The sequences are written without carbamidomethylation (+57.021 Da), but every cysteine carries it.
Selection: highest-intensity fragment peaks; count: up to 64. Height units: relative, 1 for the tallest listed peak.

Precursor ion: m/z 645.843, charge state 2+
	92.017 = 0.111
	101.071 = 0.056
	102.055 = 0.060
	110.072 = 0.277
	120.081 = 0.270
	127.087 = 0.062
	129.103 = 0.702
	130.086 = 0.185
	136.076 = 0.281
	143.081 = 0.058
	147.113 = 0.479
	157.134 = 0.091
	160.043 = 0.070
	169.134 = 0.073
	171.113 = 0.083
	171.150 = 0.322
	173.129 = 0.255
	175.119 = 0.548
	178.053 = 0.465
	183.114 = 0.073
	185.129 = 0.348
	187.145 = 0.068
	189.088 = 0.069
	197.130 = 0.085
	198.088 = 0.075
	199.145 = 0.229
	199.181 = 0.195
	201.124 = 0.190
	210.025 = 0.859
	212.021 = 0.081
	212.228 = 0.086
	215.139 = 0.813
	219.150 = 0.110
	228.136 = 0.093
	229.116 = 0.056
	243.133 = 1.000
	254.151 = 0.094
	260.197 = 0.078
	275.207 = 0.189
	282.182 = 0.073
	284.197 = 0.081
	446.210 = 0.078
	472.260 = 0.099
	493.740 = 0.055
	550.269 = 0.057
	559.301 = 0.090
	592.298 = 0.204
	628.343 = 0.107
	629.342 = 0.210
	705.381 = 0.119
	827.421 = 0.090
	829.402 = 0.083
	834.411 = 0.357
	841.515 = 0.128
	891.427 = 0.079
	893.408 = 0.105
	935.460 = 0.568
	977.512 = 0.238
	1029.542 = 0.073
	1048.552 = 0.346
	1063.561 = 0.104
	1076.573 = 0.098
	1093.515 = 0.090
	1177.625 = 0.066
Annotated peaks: y1 (147.113); y2 (275.207); y5 (592.298); y6 (705.381); y7 (834.411); y8 (935.460); y9 (1048.552); b2 (243.133); y1-18 (129.103); y1-17 (130.086); a2 (215.139); imm. E (102.055)
Best hit: IEITEISDDKK [99%]
Modifications: none

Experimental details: The enzyme used for digestion was trypsin. For these measurements the instrument was Q Exactive HF.